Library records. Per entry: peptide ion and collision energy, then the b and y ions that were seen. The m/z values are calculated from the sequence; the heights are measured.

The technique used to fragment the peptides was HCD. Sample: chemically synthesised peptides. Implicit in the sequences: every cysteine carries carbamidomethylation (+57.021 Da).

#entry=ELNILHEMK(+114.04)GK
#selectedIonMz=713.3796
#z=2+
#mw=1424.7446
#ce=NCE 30
(147.113,11) <y1>
(204.134,24) <y2>
(243.134,14) <b2>
(357.177,66) <b3>
(422.211,11) <y6^2+>
(446.272,18) <y3>
(470.261,25) <b4>
(478.753,11) <y7^2+>
(535.295,7) <y8^2+>
(577.313,23) <y4>
(583.345,8) <b5>
(592.316,32) <y9^2+>
(648.858,15) <y10^2+>
(706.355,37) <y5>
(720.404,12) <b6>
(843.414,100) <y6>
(849.446,9) <b7>
(956.498,74) <y7>
(980.487,9) <b8>
(1069.582,18) <y8>
(1183.625,16) <y9>
(1222.625,9) <b9>
(1279.646,4) <b10>
$$$$

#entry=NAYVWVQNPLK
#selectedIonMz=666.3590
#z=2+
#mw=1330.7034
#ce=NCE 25
(147.113,3) <y1>
(186.087,27) <b2>
(349.151,91) <b3>
(357.250,11) <y3>
(442.753,5) <y7^2+>
(448.219,25) <b4>
(471.293,12) <y4>
(492.287,2) <y8^2+>
(573.819,5) <y9^2+>
(599.351,19) <y5>
(634.298,7) <b5>
(698.420,30) <y6>
(733.367,4) <b6>
(861.425,1) <b7>
(884.499,100) <y7>
(983.567,55) <y8>
(1146.631,25) <y9>
$$$$

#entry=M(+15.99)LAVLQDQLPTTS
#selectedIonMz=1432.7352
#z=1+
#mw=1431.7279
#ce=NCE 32
(207.098,3) <y2>
(261.127,88) <b2>
(308.145,2) <y3>
(332.164,100) <b3>
(405.198,39) <y4>
(431.232,91) <b4>
(518.282,10) <y5>
(544.316,37) <b5>
(672.375,13) <b6>
(787.402,18) <b7>
(915.460,14) <b8>
(1028.544,7) <b9>
$$$$

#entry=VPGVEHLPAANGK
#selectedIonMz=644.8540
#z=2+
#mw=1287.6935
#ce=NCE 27
(147.113,2) <y1>
(197.128,4) <b2>
(204.134,6) <y2>
(254.150,5) <b3>
(318.177,5) <y3>
(353.218,6) <b4>
(389.214,3) <y4>
(460.251,1) <y5>
(468.749,2) <y9^2+>
(482.261,6) <b5>
(518.283,2) <y10^2+>
(543.291,1) <b11^2+>
(546.793,18) <y11^2+>
(557.304,27) <y6>
(571.801,2) <b12^2+>
(595.320,100) <y12^2+>
(619.320,6) <b6>
(670.388,8) <y7>
(732.404,15) <b7>
(807.447,11) <y8>
(900.494,2) <b9>
(936.490,11) <y9>
(971.531,3) <b10>
(1035.558,1) <y10>
(1085.574,3) <b11>
(1092.580,10) <y11>
(1142.595,2) <b12>
(1189.632,1) <y12>
$$$$

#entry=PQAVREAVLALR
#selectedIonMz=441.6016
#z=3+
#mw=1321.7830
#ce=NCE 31
(226.119,10) <b2>
(341.188,28) <b6^2+>
(359.240,15) <y3>
(472.324,4) <y4>
(513.825,5) <y9^2+>
(549.343,55) <y10^2+>
(613.372,100) <y11^2+>
(642.430,7) <y6>
(681.368,22) <b6>
$$$$